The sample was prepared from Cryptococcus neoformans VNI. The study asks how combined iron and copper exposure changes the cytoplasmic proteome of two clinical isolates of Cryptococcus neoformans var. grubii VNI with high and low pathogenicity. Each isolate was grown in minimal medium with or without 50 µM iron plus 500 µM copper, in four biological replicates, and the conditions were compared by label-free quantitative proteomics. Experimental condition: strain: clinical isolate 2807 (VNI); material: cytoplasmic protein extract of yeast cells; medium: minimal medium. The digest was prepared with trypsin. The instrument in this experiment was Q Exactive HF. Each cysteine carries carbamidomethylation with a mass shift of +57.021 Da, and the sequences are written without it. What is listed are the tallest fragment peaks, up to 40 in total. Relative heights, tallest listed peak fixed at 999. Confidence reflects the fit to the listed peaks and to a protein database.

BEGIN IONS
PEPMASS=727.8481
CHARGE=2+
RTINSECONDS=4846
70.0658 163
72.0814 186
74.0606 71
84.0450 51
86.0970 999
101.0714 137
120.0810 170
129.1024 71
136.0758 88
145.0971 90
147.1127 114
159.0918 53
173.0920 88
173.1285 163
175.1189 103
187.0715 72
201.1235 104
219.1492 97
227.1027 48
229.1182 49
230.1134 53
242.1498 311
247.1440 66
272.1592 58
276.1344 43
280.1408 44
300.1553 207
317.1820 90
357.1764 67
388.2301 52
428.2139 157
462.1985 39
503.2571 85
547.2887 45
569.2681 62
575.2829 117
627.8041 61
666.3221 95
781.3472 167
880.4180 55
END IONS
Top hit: ADIQFVDYDNVR
Probability correct: 0.99
Also possible: none
Mods: none | Monoisotopic mass: 1453.6838 Da | Precursor mass error: -1.4 ppm | Explained intensity: 76% | Backbone bonds with an ion: 9 of 11 | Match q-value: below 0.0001 | Protein's organism: Cryptococcus neoformans | Precursor neutral mass: 1453.682 Da | Order not fixed by the main ion series: A1-D2, N10-V11
Explained peaks: 72.0814 imm V, 84.0450 imm Q-NH3, 86.0970 imm L/I, 101.0714 imm Q, 120.0810 imm F, 136.0758 imm Y, 175.1189 y1, 187.0715 b2, 201.1235 int. DI-CO, 219.1492 int. FV-CO, 229.1182 int. DI, 242.1498 int. IQ, 247.1440 int. FV, 272.1592 a3, 276.1344 int. QF, 300.1553 b3, 357.1764 int. DIQ, 388.2301 y3, 428.2139 b4, 503.2571 y4, 547.2887 a5, 569.2681 y9-H2O++, 575.2829 b5, 666.3221 y5, 781.3472 y6, 880.4180 y7